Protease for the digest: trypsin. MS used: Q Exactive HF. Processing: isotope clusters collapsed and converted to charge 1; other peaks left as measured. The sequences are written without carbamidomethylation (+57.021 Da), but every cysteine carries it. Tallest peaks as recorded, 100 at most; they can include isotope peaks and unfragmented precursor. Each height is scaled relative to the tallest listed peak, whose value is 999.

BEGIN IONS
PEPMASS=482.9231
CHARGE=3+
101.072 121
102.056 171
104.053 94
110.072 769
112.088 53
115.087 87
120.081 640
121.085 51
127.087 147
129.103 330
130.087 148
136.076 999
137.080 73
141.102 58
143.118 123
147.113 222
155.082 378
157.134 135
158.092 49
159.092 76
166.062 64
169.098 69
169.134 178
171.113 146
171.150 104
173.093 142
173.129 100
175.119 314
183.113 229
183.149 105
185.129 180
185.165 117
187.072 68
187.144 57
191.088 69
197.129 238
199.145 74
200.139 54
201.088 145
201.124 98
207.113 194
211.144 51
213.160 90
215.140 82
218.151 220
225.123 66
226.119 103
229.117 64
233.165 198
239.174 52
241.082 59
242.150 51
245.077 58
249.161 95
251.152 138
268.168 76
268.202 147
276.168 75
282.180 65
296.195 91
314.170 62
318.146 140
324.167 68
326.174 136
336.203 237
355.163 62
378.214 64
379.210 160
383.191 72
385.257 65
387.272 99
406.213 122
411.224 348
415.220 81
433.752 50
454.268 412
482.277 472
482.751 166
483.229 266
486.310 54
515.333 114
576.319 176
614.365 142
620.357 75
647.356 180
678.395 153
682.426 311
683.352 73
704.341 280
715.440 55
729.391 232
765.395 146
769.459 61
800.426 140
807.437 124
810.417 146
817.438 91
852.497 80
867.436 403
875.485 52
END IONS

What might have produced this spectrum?
AELTPQEYQVLR
Reliability: confident, 99%

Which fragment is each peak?
  101.072 immonium Q
  102.056 immonium E
  112.088 immonium R-NH3
  136.076 immonium Y
  137.080 immonium Y 13C
  158.092 y1-NH3
  173.093 a2
  175.119 y1
  201.088 b2
  314.170 b3
  387.272 y3
  415.220 b4
  515.333 y4
  678.395 y5
  807.437 y6